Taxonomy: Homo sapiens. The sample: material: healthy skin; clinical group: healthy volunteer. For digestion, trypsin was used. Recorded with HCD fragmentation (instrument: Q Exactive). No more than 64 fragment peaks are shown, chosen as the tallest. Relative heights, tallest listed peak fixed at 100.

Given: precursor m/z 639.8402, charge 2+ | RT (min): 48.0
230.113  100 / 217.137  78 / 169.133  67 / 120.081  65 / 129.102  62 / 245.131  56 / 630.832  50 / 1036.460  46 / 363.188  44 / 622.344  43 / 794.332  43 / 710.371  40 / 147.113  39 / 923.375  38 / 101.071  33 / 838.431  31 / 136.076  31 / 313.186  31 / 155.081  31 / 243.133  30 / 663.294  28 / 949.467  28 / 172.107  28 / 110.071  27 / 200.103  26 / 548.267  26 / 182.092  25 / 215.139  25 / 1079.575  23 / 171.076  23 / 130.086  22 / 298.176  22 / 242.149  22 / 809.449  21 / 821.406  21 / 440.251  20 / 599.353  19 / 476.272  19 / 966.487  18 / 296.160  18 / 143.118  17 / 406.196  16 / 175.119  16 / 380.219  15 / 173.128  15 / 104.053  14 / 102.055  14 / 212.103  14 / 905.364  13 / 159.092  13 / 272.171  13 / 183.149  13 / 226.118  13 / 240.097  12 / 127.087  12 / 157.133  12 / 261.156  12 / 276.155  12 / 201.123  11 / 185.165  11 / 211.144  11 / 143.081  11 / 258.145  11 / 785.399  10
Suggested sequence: QALQQSFLSEK (near certain, 99%)
Modifications: none | Chemical formula: C56H91N15O19 | Calculated mass: 1277.6616 Da | Mass error: +3.3 ppm | Matched intensity: 39% | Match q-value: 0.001 | Measured neutral mass: 1277.666 Da | Specificity: one end was not made by the enzyme | Residues whose order the peaks leave open: Q1-A2, S6-F7
Identified fragments:
a(1): 101.071
immonium E: 102.055
immonium F: 120.081
y(1)-H2O: 129.102
y(1)-NH3: 130.086
y(1): 147.113
a(2): 172.107
b(2)-H2O: 182.092
b(2): 200.103
y(2)-H2O: 258.145
y(2): 276.155
b(3)-NH3: 296.160
b(3): 313.186
y(3): 363.188
y(4): 476.272
parent-H2O^2+: 630.832
y(6): 710.371
b(7)-H2O: 785.399
y(7)-NH3: 821.406
y(7): 838.431
y(8)-NH3: 949.467
y(8): 966.487
y(9): 1079.575